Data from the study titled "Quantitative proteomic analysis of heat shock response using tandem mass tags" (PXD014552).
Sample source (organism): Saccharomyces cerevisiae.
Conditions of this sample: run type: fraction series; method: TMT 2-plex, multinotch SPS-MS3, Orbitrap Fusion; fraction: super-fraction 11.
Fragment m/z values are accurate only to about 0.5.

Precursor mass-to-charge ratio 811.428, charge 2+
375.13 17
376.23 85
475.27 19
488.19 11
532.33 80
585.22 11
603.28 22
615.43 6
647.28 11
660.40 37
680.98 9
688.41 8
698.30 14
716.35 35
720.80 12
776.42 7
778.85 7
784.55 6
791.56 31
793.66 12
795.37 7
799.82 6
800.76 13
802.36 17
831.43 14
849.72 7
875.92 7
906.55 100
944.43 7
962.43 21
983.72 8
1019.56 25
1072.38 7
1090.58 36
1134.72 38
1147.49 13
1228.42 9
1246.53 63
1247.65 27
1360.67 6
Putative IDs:
#1 [TMT6plex]-MNK[GG]MK[GG]GVNSR, very likely, 95%
Modified residues: a TMT 6/10/11-plex tag on the N-terminus, a diglycine remnant of ubiquitin on K3 and a diglycine remnant of ubiquitin on K5; Share of listed intensity explained: 42%; Bonds covered: 3 of 9; Neutral mass: 1620.841 Da; Order not fixed by the main ion series: M1-K5, G6-V7, S9-R10
Assigned peaks: 376.23 y3+; 475.27 y4+ or b2+; 532.33 y5+; 680.98 b8++; 802.36 p-H2O++; 831.43 b4-NH3+; 1090.58 b5+; 1147.49 y8+ or b6+; 1246.53 b7+; 1247.65 b7+ 13C; 1360.67 b8+